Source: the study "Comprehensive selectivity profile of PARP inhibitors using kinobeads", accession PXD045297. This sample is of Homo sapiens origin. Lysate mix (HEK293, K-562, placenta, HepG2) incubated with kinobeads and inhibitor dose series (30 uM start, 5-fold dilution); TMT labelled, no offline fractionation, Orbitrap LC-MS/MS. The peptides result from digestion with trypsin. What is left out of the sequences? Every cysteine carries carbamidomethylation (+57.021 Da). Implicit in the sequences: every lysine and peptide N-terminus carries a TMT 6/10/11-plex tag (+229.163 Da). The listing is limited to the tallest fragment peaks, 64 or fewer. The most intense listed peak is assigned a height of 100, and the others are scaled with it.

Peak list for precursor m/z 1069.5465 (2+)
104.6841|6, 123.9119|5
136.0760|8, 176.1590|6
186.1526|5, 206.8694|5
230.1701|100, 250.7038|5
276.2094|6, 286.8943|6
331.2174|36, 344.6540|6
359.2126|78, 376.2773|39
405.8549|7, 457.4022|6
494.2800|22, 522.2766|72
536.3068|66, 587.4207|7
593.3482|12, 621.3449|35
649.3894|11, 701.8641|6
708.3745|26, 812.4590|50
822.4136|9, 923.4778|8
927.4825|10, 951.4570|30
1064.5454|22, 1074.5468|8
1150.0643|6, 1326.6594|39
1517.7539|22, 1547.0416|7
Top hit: EYVSGGELFDYICK
Match confidence: near certain
Other possibilities: -
Calculated mass: 2137.0807 Da; Mass error: -1.1 ppm; Intensity explained: 87%; Backbone bonds with an ion: 12 of 13; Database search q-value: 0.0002; Measured neutral mass: 2137.078 Da; Cleavage: one end was not made by the enzyme; Order not shown by the fragments: none
What each peak is: 136.08 immonium Y, 230.17 whole tag, 331.22 a1, 359.21 b1, 376.28 y1, 494.28 a2, 522.28 b2, 536.31 y2, 593.35 a3, 621.34 b3, 649.39 y3, 708.37 b4, 812.46 y4, 822.41 b6, 927.48 y5, 951.46 b7, 1064.55 b8, 1074.55 y6, 1326.66 b10, 1517.75 y11